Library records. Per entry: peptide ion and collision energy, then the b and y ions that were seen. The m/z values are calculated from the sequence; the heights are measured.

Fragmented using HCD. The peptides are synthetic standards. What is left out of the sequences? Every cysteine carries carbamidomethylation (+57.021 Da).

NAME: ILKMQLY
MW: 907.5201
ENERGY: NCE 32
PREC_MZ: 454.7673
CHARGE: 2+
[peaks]
#1 182.081 <999> y1
#2 227.175 <230> b2
#3 295.165 <210> y2
#4 355.270 <70> b3
#5 423.224 <100> y3
#6 486.311 <90> b4
#7 554.264 <50> y4
#8 614.369 <410> b5
#9 682.359 <729> y5
#10 727.453 <90> b6
#11 795.443 <450> y6

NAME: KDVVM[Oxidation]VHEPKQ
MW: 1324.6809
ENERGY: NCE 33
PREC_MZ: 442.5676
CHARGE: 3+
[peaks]
#1 147.076 <999> y1
#2 244.129 <103> b2
#3 275.171 <141> y2
#4 295.154 <38> b5++
#5 319.666 <154> y5++
#6 343.198 <77> b3
#7 369.201 <64> y6++
#8 372.224 <551> y3
#9 413.218 <141> b7++
#10 477.739 <103> b8++
#11 492.253 <256> y8++
#12 501.267 <115> y4
#13 526.266 <167> b9++
#14 541.787 <128> y9++
#15 589.301 <77> b5
#16 599.300 <269> y10++
#17 638.326 <154> y5
#18 688.370 <51> b6
#19 737.394 <90> y6
#20 825.429 <38> b7
#21 884.429 <90> y7
#22 954.471 <64> b8
#23 983.498 <38> y8
#24 1051.524 <26> b9

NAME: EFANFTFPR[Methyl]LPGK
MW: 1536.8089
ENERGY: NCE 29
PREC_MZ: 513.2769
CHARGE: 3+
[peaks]
#1 147.113 <70> y1
#2 204.134 <10> y2
#3 277.118 <120> b2
#4 301.187 <210> y3
#5 341.224 <270> y6++
#6 414.271 <30> y4
#7 414.758 <589> y7++
#8 465.282 <629> y8++
#9 538.816 <929> y9++
#10 584.388 <50> y5
#11 595.838 <599> y10++
#12 631.356 <639> y11++
#13 681.441 <999> y6
#14 704.890 <50> y12++
#15 828.509 <450> y7
#16 929.557 <330> y8
#17 1076.625 <80> y9

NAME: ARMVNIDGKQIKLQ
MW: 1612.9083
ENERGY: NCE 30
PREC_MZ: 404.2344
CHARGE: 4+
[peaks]
#1 147.076 <549> y1
#2 180.097 <30> b3++
#3 228.146 <899> b2
#4 260.160 <350> y2
#5 286.652 <60> b5++
#6 359.186 <939> b3
#7 379.250 <120> y6++
#8 388.255 <370> y3
#9 407.761 <539> y7++
#10 458.254 <669> b4
#11 465.274 <889> y8++
#12 501.340 <260> y4
#13 521.816 <230> y9++
#14 557.295 <10> b10++
#15 572.297 <999> b5
#16 578.838 <80> y10++
#17 629.398 <270> y5
#18 685.381 <20> b6
#19 757.493 <20> y6
#20 814.515 <50> y7
#21 929.541 <60> y8

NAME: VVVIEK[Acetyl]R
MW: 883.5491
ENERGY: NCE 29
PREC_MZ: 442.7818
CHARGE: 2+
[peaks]
#1 175.119 <50> y1
#2 199.144 <380> b2
#3 294.179 <20> y4++
#4 298.213 <50> b3
#5 343.713 <20> y5++
#6 345.224 <120> y2
#7 474.267 <230> y3
#8 587.351 <410> y4
#9 686.420 <999> y5
#10 785.488 <100> y6